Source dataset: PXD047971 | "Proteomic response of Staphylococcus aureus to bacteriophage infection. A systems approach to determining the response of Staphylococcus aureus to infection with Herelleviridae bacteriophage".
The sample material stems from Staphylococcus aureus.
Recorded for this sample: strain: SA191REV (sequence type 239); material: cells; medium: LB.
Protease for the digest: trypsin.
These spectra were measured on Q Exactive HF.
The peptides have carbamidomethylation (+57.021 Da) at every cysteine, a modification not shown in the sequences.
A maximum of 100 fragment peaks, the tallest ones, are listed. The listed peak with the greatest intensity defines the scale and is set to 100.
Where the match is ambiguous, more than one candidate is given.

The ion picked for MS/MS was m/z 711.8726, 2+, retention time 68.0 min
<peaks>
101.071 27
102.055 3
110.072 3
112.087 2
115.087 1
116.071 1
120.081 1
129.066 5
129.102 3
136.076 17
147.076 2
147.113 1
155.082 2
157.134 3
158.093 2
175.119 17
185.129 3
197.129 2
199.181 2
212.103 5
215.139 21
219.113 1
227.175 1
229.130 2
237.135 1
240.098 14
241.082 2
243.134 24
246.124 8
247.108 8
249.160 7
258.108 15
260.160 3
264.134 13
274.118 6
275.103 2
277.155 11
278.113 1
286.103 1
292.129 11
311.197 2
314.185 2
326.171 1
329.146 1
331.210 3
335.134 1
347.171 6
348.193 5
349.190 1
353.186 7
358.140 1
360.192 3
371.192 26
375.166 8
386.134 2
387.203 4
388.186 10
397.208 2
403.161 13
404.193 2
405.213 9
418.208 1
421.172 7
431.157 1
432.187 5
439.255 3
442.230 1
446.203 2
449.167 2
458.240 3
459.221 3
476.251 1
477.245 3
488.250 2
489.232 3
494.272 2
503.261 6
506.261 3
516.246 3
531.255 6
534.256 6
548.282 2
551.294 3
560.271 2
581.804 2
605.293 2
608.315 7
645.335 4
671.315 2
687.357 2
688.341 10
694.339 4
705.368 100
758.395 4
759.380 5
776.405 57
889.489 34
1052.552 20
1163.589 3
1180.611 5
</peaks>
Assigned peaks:
* 175.119 = y1
* 331.210 = y3
* 494.272 = y4
* 551.294 = y5
* 608.315 = y6
* 705.368 = y7
* 353.186 = y7 2+
* 776.405 = y8
* 889.489 = y9
* 1052.552 = y10
* 1180.611 = y11
* 243.134 = b2
* 371.192 = b3
* 534.256 = b4
* 158.093 = y1-NH3
* 314.185 = y3-NH3
* 477.245 = y4-NH3
* 688.341 = y7-NH3
* 759.380 = y8-NH3
* 1163.589 = y11-NH3
* 516.246 = b4-H2O
* 215.139 = a2
* 506.261 = a4
* 155.082 = int(PG)
* 157.134 = int(LA-CO)
* 185.129 = int(LA)
* 212.103 = int(PGG)
* 240.098 = int(EQ-H2O)
* 249.160 = int(YL-CO)
* 258.108 = int(EQ)
* 264.134 = int(QY-CO)
* 277.155 = int(YL)
* 278.113 = int(GGY)
* 292.129 = int(QY)
* 335.134 = int(GGYG)
* 348.193 = int(YLA)
* 375.166 = int(PGGY)
* 403.161 = int(EQY-H2O)
* 405.213 = int(QYL)
* 421.172 = int(EQY)
* 432.187 = int(PGGYG)
* 476.251 = int(QYLA)
* 531.255 = int(PGGYGV)
* 101.071 = imm. Q
* 102.055 = imm. E
* 112.087 = imm. R-NH3
* 136.076 = imm. Y
Peptide call: IEQYLAPGGYGVR
Match probability: 0.99
Modified residues: none; Elemental formula: C65H99N17O19; Error: +0.2 ppm; Matched intensity: 79%; Observed mass: 1421.731 Da